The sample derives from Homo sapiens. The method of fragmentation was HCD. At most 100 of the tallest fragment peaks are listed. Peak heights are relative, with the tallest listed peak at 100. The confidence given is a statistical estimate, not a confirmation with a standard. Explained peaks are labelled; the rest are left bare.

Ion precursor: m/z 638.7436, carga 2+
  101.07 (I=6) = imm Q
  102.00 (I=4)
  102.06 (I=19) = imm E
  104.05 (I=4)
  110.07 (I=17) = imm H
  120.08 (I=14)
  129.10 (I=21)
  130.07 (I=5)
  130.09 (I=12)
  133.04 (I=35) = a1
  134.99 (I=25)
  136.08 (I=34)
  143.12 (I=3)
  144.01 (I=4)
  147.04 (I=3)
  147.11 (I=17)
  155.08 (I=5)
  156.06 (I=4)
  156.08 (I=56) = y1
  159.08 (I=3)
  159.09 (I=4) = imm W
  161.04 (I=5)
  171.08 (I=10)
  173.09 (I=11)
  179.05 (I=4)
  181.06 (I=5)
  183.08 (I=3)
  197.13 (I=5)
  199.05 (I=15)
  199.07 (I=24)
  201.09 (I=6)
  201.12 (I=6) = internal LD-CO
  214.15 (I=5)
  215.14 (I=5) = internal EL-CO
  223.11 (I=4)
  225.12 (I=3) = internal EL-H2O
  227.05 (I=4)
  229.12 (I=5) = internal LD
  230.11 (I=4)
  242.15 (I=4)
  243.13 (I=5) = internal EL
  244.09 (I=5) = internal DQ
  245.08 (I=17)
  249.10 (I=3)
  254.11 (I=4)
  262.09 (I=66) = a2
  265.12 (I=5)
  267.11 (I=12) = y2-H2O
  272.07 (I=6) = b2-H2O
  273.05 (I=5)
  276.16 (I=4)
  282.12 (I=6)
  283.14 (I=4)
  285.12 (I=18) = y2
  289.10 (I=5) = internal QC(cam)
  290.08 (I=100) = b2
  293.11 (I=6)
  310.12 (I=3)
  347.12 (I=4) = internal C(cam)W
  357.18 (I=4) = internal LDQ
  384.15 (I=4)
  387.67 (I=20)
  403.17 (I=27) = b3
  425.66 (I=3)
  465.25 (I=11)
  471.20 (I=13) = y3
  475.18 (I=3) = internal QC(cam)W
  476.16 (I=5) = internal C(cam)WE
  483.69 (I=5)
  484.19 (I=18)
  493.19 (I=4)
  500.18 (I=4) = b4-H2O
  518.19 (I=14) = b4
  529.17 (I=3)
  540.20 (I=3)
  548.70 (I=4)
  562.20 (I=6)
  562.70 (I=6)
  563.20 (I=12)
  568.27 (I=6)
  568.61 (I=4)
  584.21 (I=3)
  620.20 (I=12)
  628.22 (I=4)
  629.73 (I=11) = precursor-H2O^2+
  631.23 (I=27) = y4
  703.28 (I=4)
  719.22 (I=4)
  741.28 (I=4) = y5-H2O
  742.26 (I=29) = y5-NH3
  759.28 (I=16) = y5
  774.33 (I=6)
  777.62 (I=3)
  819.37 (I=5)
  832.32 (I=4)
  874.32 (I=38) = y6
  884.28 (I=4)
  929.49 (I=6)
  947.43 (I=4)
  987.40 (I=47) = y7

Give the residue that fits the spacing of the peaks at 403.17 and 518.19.
A residue mass of 115.03, that of aspartate (D), matches the observed gap of 115.02.

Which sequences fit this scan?
C(cam)ELDQC(cam)WEH, probability 99%

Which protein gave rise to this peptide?
Prolow-density lipoprotein receptor-related protein 1 (LRP1, Q07954), residues 4231 to 4239.

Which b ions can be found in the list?
b2, b3 and b4.